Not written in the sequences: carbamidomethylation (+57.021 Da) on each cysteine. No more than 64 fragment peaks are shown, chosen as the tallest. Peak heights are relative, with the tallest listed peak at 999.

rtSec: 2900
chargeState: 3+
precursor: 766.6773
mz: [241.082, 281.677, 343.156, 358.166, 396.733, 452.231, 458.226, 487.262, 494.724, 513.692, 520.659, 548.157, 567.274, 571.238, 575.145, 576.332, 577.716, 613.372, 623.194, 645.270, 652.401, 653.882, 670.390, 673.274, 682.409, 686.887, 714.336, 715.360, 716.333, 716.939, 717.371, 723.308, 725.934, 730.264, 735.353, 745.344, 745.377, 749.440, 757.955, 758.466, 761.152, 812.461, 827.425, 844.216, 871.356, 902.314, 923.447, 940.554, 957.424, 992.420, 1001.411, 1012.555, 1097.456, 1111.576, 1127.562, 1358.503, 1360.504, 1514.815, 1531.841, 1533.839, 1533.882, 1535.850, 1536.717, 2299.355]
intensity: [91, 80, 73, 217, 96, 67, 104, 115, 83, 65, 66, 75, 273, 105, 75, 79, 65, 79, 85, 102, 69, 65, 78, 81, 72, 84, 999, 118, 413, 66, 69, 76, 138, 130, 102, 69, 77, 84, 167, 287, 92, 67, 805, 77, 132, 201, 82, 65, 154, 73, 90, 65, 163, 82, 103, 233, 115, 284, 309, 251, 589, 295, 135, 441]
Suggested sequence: AEGQPDAAMEDGDALIFMNFR
Reliability: 0.90
Other possibilities: none found
Modifications: none | Molecular formula: C98H148N26O34S2 | Calculated mass: 2297.0093 Da | Backbone bonds with an ion: 5 of 20 | Residues whose order the peaks leave open: A1-M9, E10-A14, M18-R21
Ions assigned:
y4 567.274
y5 714.336
b8-NH3 723.308
y6 827.425
b9 871.356
b14 1358.503

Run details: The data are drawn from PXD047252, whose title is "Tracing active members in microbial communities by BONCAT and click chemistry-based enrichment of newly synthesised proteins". Species listed for the study: Saccharomyces cerevisiae and Escherichia coli str. K-12 substr. W3110. Experimental condition: extract: newly synthesised protein eluate (amino acid-blocked streptavidin beads). The proteins had been digested by trypsin. Tandem mass spectra were obtained on Bruker Daltonics timsTOF series.